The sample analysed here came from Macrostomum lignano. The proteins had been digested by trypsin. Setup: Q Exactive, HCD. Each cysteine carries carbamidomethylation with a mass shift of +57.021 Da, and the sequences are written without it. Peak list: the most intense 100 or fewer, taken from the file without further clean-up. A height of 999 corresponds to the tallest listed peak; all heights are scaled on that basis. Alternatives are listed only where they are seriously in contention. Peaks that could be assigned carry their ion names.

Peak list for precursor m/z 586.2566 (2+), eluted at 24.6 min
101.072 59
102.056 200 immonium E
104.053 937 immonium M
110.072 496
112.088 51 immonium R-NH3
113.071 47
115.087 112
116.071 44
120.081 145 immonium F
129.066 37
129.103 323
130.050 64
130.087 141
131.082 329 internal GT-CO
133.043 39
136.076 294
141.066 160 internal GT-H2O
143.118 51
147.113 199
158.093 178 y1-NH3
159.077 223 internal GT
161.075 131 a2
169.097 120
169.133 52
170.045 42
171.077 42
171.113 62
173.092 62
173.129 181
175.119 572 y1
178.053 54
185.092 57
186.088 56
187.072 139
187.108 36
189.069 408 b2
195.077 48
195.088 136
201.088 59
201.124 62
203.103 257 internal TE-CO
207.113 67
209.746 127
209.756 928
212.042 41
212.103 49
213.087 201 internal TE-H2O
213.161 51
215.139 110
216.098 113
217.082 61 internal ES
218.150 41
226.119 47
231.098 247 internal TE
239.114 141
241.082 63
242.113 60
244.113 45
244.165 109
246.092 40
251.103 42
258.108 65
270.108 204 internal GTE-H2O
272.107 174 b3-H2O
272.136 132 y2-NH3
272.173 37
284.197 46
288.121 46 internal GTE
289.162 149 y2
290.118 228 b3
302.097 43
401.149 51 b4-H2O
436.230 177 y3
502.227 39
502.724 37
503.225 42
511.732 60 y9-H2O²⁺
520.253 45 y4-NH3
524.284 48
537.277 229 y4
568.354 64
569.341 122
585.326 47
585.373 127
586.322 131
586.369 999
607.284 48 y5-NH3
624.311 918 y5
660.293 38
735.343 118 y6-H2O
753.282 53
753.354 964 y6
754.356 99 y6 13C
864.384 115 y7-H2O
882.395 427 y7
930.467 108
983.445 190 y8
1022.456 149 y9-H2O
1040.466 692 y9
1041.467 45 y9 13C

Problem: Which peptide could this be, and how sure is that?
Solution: MGTEESTFNR
Probability: 0.99

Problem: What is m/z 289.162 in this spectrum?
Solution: At m/z 289.162 the ion is y2, which denotes the last 2 residues (NR), charge 1+.

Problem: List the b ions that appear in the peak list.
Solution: b2 and b3.

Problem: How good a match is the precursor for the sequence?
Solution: The calculated m/z comes out at 586.2560, for an error of +0.9 ppm.